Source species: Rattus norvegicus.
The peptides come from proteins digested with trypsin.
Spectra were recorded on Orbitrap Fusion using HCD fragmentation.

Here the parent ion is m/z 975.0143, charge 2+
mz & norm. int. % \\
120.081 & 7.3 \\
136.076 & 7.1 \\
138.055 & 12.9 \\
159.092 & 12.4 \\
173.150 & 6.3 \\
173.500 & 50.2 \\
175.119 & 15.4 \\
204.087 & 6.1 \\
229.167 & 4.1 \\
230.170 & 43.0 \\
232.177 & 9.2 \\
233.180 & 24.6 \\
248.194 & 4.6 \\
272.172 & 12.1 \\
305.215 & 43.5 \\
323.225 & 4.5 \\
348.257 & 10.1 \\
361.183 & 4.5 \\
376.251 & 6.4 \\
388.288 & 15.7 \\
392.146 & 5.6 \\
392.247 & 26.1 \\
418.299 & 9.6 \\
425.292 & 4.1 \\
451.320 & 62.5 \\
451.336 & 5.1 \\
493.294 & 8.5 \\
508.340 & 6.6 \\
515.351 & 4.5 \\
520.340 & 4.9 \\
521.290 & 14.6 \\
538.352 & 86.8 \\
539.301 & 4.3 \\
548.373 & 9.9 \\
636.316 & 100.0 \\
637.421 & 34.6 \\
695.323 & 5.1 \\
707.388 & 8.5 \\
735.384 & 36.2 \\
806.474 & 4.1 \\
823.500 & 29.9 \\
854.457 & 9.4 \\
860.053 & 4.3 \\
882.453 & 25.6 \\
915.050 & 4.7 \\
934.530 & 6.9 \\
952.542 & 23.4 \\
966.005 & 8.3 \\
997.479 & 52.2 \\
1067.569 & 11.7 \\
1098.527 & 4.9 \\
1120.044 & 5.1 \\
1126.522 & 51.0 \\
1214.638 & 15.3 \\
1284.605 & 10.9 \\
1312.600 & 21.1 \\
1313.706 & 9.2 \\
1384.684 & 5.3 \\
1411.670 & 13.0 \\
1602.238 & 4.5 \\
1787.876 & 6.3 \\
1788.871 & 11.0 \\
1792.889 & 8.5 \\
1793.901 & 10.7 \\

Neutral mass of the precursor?
A neutral mass of 1948.014 Da follows from (m/z − 1.00728) × 2.

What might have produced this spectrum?
[TMTpro]-SEDVFDEWVSK[TMTpro]
Reliability: 99%

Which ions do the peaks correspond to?
- 451.320: y1
- 538.352: y2
- 637.421: y3
- 823.500: y4
- 952.542: y5
- 1067.569: y6
- 1214.638: y7
- 1313.706: y8
- 392.247: b1
- 521.290: b2
- 636.316: b3
- 735.384: b4
- 882.453: b5
- 997.479: b6
- 1126.522: b7
- 1312.600: b8
- 1411.670: b9
- 520.340: y2-H2O
- 806.474: y4-NH3
- 934.530: y5-H2O
- 493.294: a2
- 707.388: a4
- 854.457: a5
- 1098.527: a7
- 1284.605: a8
- 966.005: prec-H2O²⁺
- 392.146: int FDE
- 120.081: Imm-F
- 159.092: Imm-W
- 305.215: whole tag

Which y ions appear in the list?
y1, y2, y3, y4, y5, y6, y7 and y8.

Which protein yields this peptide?
Oxysterol-binding protein (Osbpl3, D3ZHZ3), residues 129 to 139.